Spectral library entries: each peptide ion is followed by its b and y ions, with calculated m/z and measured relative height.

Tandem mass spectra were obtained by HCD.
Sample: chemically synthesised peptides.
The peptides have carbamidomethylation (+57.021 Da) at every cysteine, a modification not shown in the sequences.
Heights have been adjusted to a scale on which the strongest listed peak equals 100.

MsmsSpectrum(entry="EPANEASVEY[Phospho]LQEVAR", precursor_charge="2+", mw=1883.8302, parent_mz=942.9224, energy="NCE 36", ms2=[(175.119, 60, "y1"), (227.103, 9, "b2"), (246.156, 24, "y2"), (345.224, 26, "y3"), (412.183, 8, "b4"), (474.267, 28, "y4"), (602.326, 29, "y5"), (715.410, 13, "y6"), (958.439, 50, "y7"), (1087.482, 53, "y8"), (1186.550, 58, "y9"), (1273.582, 100, "y10"), (1344.620, 55, "y11")])

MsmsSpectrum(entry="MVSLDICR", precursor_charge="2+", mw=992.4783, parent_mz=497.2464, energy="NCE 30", ms2=[(175.119, 4, "y1"), (231.116, 15, "b2"), (335.150, 2, "y2"), (448.234, 11, "y3"), (563.261, 15, "y4"), (676.345, 10, "y5"), (763.377, 100, "y6"), (862.445, 13, "y7")])

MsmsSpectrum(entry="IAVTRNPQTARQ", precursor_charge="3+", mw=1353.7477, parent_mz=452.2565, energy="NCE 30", ms2=[(147.076, 12, "y1"), (185.128, 17, "b2"), (350.690, 4, "y6(2+)"), (374.215, 2, "y3"), (475.262, 8, "y4"), (485.762, 3, "y8(2+)"), (536.286, 29, "y9(2+)"), (585.821, 100, "y10(2+)"), (603.321, 2, "y5"), (621.339, 91, "y11(2+)"), (655.389, 2, "b6"), (700.374, 4, "y6"), (814.417, 2, "y7")])